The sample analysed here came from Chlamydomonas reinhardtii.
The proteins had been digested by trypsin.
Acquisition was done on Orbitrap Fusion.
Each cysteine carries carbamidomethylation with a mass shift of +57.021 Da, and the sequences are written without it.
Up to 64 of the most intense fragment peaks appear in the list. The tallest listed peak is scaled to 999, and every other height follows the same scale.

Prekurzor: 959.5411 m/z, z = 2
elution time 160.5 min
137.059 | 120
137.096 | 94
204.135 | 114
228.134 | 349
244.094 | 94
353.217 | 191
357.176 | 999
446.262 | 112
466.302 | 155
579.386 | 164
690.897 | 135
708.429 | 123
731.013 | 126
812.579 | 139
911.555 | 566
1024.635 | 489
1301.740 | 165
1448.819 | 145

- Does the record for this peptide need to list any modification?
  The answer is no.

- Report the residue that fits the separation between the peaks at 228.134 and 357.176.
  With a residue mass of 129.043, glutamate (E) matches the gap of 129.042.

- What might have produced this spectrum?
  * INELFNYLPLAAIIEGK [0.99]

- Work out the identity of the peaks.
  y2 +GK at 204.135, y4 +IE at 446.262, y9 at 911.555, y10 +L at 1024.635, y12 +NY at 1301.740, y13 +F at 1448.819, b2 +IN at 228.134, b3 +E at 357.176, int(NE) at 244.094, int(PLAA) at 353.217, int(PLAAI) at 466.302, int(PLAAII) at 579.386